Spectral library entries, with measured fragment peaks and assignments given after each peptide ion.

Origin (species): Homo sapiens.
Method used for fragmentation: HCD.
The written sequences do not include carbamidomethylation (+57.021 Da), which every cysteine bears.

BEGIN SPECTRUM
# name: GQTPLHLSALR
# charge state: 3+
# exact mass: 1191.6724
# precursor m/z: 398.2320
mass/charge     rel_int         Ion
-----------------------------------
     110.07          34  immonium H
     120.08          16
     129.07          16
     129.10           8
     136.08           7
     141.07           8
     147.11           6
     152.03          18
     158.09           6          a2
     159.09           5
     169.06          39      b2-NH3
     170.06           6
     171.11           9   int TP-CO
     175.12          18          y1
     183.15          13
     186.09          38          b2
     199.11           6      int TP
     201.12           5      int LS
     208.07           6
     218.15           6
     223.15           7   int LH-CO
     234.12           7
     237.99          18
     251.15          19      int LH
     270.11           6      b3-NH3
     277.98           5
     281.98          26
     287.13           6          b3
     292.13           6
     294.18           9
     295.01          36
     300.15           6
     302.86          10        y8³⁺
     305.99         100
     324.69          16
     348.20           8     int PLH
     348.71          77        y6²⁺
     359.24          15          y3
     367.55          14
     374.87           6
     380.88          17
     381.21          19
     386.55           7
     386.88          16
     392.23           6 precursor-H2O³⁺
     405.25          20        y7²⁺
     410.75           5
     446.27          90          y4
     449.25           5    int TPLH
     453.78          47        y8²⁺
     482.29           7
     495.30           6    y9-H2O²⁺
     504.30          40        y9²⁺
     533.25           5
     542.27           5
     550.81          14
     551.32          17
     559.36          90          y5
     559.82          15   y10-NH3²⁺
     581.28           5
     599.29           5
     648.37           8
     696.42          59          y6
     809.50          22          y7
END SPECTRUM
Confidence: very high

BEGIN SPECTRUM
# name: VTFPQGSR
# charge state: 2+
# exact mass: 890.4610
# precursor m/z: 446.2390
mass/charge     rel_int         Ion
-----------------------------------
     115.09           1
     120.08          39  immonium F
     128.11           7
     138.09           2
     149.02           3
     149.05           8
     150.05           1
     155.12           2
     167.06          18
     168.06           2
     169.05           1
     171.15           2
     173.13          15          a2
     175.12           3          y1
     183.11          12      b2-H2O
     201.12          12          b2
     217.13           2
     221.13           6   int TF-CO
     223.06           3
     225.04           7
     226.12           4      int PQ
     231.11           1  int TF-H2O
     245.13           1      y2-NH3
     249.12           1      int TF
     264.13           3    y5-NH3²⁺
     272.17           3
     272.65          39        y5²⁺
     283.14           1     int PQG
     285.16           2
     319.17           8          y3
     324.99           3
     330.18           6      b3-H2O
     341.02           8
     342.99           5
     346.18          13        y6²⁺
     359.03         100
     361.03          29
     370.17           1    int PQGS
     429.09           5
     429.22           1      y4-H2O
     430.21           3      y4-NH3
     431.09           2
     484.25           1
     509.25           1
     510.24           1
     526.27           3      y5-H2O
     527.26           5      y5-NH3
     544.29          94          y5
     673.34           2      y6-H2O
     674.33           2      y6-NH3
     691.35          45          y6
     792.40          17          y7
     802.38           2
END SPECTRUM
Confidence: very high